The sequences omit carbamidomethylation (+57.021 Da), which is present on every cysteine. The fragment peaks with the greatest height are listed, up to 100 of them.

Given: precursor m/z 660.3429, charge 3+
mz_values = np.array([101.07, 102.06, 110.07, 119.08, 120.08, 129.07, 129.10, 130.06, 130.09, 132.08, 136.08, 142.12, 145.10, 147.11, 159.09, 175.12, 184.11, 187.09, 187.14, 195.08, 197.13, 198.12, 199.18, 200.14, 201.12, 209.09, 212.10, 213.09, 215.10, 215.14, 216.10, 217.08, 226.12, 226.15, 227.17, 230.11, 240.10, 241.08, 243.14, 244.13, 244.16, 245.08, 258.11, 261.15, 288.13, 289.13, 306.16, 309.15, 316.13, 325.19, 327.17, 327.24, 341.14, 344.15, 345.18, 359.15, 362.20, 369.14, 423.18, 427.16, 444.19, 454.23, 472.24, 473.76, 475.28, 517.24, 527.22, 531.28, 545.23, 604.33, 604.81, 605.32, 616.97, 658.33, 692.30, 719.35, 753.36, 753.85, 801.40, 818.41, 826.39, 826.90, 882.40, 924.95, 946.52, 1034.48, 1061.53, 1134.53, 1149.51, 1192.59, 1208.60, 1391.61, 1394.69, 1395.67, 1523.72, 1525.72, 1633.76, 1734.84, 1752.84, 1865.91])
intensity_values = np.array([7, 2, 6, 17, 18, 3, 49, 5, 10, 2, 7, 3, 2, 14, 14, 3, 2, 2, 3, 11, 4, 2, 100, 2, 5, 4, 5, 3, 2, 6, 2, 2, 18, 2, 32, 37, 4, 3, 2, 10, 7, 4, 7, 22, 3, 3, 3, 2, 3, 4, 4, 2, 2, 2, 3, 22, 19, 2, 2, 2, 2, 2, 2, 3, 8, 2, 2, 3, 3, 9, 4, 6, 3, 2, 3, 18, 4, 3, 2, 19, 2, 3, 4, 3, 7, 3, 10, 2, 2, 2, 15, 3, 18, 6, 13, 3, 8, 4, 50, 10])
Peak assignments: 147.11 y(1), 261.15 y(2), 362.20 y(3), 475.28 y(4), 604.33 y(5), 719.35 y(6), 946.52 y(8), 473.76 y(8) 2+, 1061.53 y(9), 531.28 y(9) 2+, 1208.60 y(10), 604.81 y(10) 2+, 1394.69 y(11), 1523.72 y(12), 826.39 y(13) 2+, 1752.84 y(14), 1865.91 y(15), 227.17 b(2), 129.10 y(1)-H2O, 130.09 y(1)-NH3, 244.13 y(2)-NH3, 345.18 y(3)-NH3, 801.40 y(7)-NH3, 753.36 y(12)-H2O 2+, 753.85 y(12)-NH3 2+, 1633.76 y(13)-H2O, 1734.84 y(14)-H2O, 924.95 y(15)-NH3 2+, 199.18 a(2), 187.14 internal LT-CO, 197.13 internal LT-H2O, 212.10 internal TQ-H2O, 215.10 internal VD, 215.14 internal LT, 216.10 internal TN, 217.08 internal DE-CO, 230.11 internal TQ, 240.10 internal QE-H2O, 245.08 internal DE, 258.11 internal QE, 288.13 internal EW-CO, 316.13 internal EW, 341.14 internal TQE-H2O, 344.15 internal VDE, 359.15 internal TQE, 444.19 internal QEW, 472.24 internal LTQE, 545.23 internal TQEW, 101.07 immonium Q, 102.06 immonium E, 120.08 immonium F, 159.09 immonium W
Top candidate: ILTQEWFDKVDELTNK (prob. 99%)
Mods: none
Calculated mass: 1978.0048 Da
Cleavages seen: 14 of 15
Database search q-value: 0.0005
Precursor neutral mass: 1978.007 Da
Stretches of unproven order: K9-V10

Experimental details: Digestion was done with trypsin. Mass spectrometer: Q Exactive. Charge deconvolution was applied to those fragments whose charge was readable.